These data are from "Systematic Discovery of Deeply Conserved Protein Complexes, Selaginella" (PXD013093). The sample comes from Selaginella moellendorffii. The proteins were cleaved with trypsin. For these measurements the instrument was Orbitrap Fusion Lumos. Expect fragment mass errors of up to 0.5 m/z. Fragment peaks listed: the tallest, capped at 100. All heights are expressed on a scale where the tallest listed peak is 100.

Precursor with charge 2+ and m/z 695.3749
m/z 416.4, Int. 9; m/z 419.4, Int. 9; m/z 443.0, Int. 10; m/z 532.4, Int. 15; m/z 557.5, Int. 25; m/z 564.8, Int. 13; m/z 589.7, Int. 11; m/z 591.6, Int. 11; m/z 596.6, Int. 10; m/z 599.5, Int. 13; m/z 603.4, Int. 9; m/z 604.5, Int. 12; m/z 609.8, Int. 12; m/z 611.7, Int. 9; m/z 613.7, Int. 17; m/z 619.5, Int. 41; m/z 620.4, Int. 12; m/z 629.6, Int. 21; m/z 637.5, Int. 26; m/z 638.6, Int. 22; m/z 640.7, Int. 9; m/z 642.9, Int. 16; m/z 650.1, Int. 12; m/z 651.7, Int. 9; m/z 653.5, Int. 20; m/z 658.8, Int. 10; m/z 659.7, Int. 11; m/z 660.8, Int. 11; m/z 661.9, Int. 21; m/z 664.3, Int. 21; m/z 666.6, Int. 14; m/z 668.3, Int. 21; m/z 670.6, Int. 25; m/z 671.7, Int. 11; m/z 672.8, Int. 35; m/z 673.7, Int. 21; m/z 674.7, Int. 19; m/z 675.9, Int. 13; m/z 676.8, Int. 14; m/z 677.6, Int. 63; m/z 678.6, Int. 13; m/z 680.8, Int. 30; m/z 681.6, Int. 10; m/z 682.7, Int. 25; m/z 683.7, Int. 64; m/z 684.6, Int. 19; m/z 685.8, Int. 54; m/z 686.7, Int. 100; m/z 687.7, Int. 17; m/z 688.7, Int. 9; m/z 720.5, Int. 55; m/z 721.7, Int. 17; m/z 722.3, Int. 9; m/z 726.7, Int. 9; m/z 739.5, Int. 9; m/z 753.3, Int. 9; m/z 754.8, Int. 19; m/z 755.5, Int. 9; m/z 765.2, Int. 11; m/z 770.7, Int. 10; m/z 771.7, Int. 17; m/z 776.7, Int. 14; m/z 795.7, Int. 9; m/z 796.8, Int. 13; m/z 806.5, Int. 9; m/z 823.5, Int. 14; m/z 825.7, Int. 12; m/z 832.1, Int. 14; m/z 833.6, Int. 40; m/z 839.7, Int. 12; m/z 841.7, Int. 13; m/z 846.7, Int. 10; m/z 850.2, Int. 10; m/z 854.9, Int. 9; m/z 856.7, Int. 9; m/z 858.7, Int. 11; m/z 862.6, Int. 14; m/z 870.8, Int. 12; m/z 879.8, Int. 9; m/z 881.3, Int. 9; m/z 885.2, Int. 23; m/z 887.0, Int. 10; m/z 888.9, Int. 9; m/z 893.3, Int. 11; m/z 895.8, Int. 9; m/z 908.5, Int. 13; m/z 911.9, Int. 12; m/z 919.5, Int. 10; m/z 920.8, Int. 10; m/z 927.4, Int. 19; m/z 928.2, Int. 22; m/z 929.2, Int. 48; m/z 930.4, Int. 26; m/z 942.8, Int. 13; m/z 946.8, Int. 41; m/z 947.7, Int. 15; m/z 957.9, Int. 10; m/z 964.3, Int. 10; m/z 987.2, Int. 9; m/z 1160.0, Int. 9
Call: VMNVLITSIEDR
Assignment confidence: 99%
Mods: none | Precursor mass error: +1.4 ppm | Explained intensity: 25% | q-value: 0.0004 | Protein's organism: Selaginella moellendorffii | Measured neutral mass: 1388.735 Da
Matched peaks: a4+ (416.4); y3+ (419.4); y4+ (532.4); b5+ (557.5); y5+ (619.5); y5+ isotope (620.4); b6-NH3+ (653.5); b6+ (670.6); b6+ isotope (671.7); prec-H2O++ (686.7); y6+ (720.5); y6+ isotope (721.7); y7+ (833.6); b8+ (858.7); y8+ (946.8); y8+ isotope (947.7)